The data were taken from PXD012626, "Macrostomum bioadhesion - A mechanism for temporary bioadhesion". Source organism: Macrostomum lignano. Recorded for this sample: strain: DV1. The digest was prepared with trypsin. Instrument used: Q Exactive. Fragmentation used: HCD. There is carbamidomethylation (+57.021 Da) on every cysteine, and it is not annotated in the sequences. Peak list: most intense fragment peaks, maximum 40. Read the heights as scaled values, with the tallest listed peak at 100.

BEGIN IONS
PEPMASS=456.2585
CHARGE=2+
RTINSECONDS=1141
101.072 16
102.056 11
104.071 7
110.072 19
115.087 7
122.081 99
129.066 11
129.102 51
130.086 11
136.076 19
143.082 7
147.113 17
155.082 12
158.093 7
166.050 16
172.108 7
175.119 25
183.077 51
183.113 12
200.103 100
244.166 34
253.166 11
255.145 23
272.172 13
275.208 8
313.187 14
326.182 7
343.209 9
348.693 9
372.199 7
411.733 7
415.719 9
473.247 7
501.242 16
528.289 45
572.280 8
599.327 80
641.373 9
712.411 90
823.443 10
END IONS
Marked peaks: 175.119 y1; 272.172 y2; 343.209 y3; 528.289 y5; 599.327 y6; 712.411 y7; 200.103 b2; 313.187 b3; 158.093 y1-NH3; 255.145 y2-NH3; 326.182 y3-NH3; 823.443 y8-NH3; 183.077 b2-NH3; 172.108 a2; 129.066 int(AG); 101.072 imm Q
Assignment: AQLAGQAPR (very high)
Mods: none
Calculated mass: 910.4985 Da
Precursor error: +4.4 ppm
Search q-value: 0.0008